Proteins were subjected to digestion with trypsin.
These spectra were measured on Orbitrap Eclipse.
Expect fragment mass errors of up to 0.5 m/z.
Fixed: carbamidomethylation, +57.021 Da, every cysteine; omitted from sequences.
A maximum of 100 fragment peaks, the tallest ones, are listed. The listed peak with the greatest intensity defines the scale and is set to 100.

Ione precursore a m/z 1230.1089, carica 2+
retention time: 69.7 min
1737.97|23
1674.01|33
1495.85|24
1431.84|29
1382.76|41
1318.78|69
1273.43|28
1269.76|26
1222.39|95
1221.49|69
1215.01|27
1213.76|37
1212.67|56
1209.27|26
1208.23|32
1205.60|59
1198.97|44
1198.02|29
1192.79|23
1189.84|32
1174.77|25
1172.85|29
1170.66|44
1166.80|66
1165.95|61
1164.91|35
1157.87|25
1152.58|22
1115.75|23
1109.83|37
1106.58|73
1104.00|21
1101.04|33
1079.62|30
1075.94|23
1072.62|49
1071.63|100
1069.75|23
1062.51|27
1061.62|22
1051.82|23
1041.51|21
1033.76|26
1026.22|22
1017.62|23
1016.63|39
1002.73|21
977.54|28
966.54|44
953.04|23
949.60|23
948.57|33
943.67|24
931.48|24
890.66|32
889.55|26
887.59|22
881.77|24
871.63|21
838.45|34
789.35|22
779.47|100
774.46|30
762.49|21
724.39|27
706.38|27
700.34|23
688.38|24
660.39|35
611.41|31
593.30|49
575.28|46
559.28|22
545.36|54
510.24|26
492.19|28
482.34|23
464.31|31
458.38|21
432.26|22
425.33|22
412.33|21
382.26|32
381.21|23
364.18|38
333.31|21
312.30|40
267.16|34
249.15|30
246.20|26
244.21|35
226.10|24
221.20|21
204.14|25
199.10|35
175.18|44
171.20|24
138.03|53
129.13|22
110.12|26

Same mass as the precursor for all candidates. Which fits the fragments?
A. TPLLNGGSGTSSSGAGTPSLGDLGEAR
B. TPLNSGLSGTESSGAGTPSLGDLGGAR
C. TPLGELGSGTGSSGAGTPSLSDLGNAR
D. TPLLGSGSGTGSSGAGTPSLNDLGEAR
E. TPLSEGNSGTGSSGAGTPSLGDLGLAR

Chosen: D (TPLLGSGSGTGSSGAGTPSLNDLGEAR). The counts of b and y ions that match are 12 for A, 6 for B, 5 for C, 15 for D and 6 for E.

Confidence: very high, 99%
What each peak is: 1071.63 (y10); 1221.49 (parent-H2O 2+); 1212.67 (b15-H2O or y12-NH3); 545.36 (y5); 1072.62 (y10 M+1); 175.18 (y1); 312.30 (b3); 660.39 (y6); 199.10 (b2); 464.31 (b5-H2O); 774.46 (y7); 1172.85 (y11); 246.20 (y2); 1269.76 (b16-H2O); 171.20 (a2); 482.34 (b5); 425.33 (b4); 432.26 (y4); 887.59 (y8); 871.63 (b10)